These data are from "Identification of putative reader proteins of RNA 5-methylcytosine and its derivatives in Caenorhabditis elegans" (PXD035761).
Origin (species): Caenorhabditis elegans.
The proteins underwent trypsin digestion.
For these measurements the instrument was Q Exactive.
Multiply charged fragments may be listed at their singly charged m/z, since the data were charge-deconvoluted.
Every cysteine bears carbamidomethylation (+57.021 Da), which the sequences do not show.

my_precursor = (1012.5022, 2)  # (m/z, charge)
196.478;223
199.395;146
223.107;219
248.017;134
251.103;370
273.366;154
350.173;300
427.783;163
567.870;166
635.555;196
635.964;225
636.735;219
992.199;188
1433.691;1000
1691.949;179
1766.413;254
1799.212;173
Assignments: 1433.69: y13+, 251.10: b2+, 350.17: b3+, 223.11: a2+
Proposed peptide: SYVLQPGTMIDWASAWAK (0.60); or another sequence or form (0.40)
Precursor neutral mass: 2022.990 Da